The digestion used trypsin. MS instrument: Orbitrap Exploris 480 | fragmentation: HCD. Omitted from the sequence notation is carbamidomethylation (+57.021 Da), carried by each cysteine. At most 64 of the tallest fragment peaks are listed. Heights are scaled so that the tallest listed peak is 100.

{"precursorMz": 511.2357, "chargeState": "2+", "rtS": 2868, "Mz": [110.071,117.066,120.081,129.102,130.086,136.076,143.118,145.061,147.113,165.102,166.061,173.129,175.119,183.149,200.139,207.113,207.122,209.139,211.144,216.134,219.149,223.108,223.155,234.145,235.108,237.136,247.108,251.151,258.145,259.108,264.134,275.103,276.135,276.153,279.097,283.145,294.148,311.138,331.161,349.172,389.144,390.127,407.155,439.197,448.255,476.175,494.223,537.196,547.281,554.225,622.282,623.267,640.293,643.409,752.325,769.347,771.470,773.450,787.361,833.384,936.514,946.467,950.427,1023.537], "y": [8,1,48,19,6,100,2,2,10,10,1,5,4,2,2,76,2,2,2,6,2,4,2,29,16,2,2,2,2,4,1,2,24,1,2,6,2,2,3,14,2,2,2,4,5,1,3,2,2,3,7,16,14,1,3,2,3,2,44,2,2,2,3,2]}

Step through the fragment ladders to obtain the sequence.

The neutral mass of the precursor (m/z 511.2357, 2+) is 1020.457 Da.

Reading the y ions from the C-terminus, with water plus a proton (19.018) as the start:
y1 147.113: +128.095 = K
y2 234.145: +87.032 = S
y3 349.172: +115.027 = D
y5 640.293: +291.121 = perhaps Q + Y (order unknown)
y6 787.361: +147.068 = F
y7 950.427: +163.066 = Y
The gap from the last y ion to the whole peptide (MH+) is 71.04, which corresponds to A

Putting the steps together: AYF<gap 291.121>DSK. This is not a full sequence.

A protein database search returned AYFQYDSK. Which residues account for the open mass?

QY accounts for the 291.121 gap (calc. 291.122).
Total: 1020.455 Da calculated, 1020.457 Da from the precursor.

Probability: 99%
Annotated peaks: 120.081 -> Imm-F | 129.102 -> y(1)-H2O | 130.086 -> y(1)-NH3 | 136.076 -> Imm-Y | 147.113 -> y(1) | 207.113 -> a(2) | 216.134 -> y(2)-H2O | 234.145 -> y(2) | 235.108 -> b(2) | 276.135 -> int FQ | 279.097 -> int YD | 283.145 -> int YF-CO | 311.138 -> int YF | 331.161 -> y(3)-H2O | 349.172 -> y(3) | 407.155 -> int QYD | 439.197 -> int YFQ | 494.223 -> y(4)-H2O | 554.225 -> int FQYD | 622.282 -> y(5)-H2O | 623.267 -> y(5)-NH3 | 640.293 -> y(5) | 769.347 -> y(6)-H2O | 787.361 -> y(6) | 950.427 -> y(7)